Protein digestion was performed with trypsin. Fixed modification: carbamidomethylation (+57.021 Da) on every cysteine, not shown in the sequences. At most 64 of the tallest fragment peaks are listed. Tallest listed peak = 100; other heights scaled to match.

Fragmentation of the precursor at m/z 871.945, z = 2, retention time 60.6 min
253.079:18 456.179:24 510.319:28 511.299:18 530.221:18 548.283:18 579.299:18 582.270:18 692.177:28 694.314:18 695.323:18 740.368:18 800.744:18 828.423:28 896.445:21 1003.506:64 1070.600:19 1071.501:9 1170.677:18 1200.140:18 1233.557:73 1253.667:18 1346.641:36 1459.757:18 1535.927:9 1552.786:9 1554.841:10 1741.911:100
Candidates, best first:
* SPVLLDDPVLCAMANK 90%
Modifications: only the fixed ones
Monoisotopic mass: 1741.8743 Da
Matched intensity: 40%
Backbone bonds with an ion: 6 of 15
Neutral mass: 1741.875 Da
Residues whose order the peaks leave open: P2-V3, P8-L10, C11-K16
Marked peaks:
m/z 510.32: b5
m/z 694.31: y6
m/z 740.37: b7
m/z 828.42: y15(2+)
m/z 1003.51: y9
m/z 1233.56: y11
m/z 1346.64: y12
m/z 1459.76: y13